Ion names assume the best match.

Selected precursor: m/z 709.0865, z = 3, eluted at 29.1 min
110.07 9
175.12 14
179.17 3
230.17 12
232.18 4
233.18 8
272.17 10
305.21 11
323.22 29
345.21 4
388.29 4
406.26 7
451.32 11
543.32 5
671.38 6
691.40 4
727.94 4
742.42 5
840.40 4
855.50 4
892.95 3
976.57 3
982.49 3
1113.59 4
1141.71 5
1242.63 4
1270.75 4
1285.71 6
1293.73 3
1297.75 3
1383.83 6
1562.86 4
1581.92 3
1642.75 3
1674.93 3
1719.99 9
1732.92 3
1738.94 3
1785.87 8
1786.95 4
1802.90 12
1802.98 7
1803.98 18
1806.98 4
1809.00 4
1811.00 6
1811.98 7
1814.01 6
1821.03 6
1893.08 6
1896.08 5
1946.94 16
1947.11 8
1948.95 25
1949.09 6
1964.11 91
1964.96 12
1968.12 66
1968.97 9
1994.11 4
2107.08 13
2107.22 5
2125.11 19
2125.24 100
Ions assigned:
- imm H, 110.07
- cleaved tag, 305.21
- b1, 406.26
- y1, 451.32
- b2, 543.32
- b3, 671.38
- y7^2, 727.94
- b4, 742.42
- b5, 855.50
- b7, 1113.59
- y4, 1141.71
- b8, 1242.63
- y5, 1270.75
- y6, 1383.83
- b9, 1674.93
- y9, 1719.99
- precursor, 2125.24
ID: [+304.2071]-THQALEEEK[+304.2071]K[+304.2071]
Certainty: fairly high, 90%
Modified residues: a TMTpro tag on the N-terminus, a TMTpro tag on K9 and a TMTpro tag on K10 | Elemental formula: C75[13C]21H160N18[15N]6O28 | Precursor neutral mass: 2124.238 Da

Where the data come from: The sample under study is from Rattus norvegicus. Sample conditions: material: hippocampus; time: aged (70 weeks old at start); tmt mix: ethanol gavage and water gavage rats; fraction: 23. Enzyme: trypsin. Instrument used: Q Exactive HF.